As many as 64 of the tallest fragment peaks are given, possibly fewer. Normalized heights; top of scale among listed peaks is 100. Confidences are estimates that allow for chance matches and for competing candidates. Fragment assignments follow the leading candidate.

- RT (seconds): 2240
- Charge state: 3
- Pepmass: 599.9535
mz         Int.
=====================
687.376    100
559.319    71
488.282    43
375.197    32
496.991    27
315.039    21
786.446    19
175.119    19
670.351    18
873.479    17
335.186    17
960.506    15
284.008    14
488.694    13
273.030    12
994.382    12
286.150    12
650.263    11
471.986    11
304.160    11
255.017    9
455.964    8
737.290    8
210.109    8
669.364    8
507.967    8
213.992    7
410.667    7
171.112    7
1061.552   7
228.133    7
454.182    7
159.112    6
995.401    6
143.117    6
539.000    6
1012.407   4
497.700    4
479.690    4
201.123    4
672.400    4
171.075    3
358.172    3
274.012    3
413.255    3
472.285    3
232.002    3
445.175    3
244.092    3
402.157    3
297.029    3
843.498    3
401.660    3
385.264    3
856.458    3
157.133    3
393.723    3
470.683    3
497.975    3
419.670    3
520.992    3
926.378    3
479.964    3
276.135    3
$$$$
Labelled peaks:
- y1 +R, 175.119
- y2 +E, 304.160
- y3 +A, 375.197
- y4 +L, 488.282
- y5 +A, 559.319
- y6 +Q, 687.376
- y7 +V, 786.446
- y7^2, 393.723
- y8 +S, 873.479
- y9 +S, 960.506
- y10 +T, 1061.552
- b2 +M[Oxidation]K, 276.135
- b5 +DQM, 650.263
- b6 +S, 737.290
- b7^2 +T, 419.670
- b9 +SS, 1012.407
- y2-H2O, 286.150
- y3-NH3, 358.172
- y6-H2O, 669.364
- y6-NH3, 670.351
- y6-H2O^2, 335.186
- y8-NH3, 856.458
- b7-H2O^2, 410.667
- b8-H2O^2, 454.182
- b9-H2O, 994.382
- b9-H2O^2, 497.700
- int. VQ, 228.133
- int. DQ, 244.092
Suggested sequence: M[Oxidation]KDQMSTSSVQALAER
Estimated probability: 80%
Alternatives: MKDQM[Oxidation]STSSVQALAER (20%)
Same sequence; the site is what is uncertain.
Protein: Syntaxin-6 (STX6, O43752) | Protein's organism: Homo sapiens | Precursor neutral mass: 1796.839 Da

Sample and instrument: Sample species: Homo sapiens. The peptide ions were fragmented by HCD.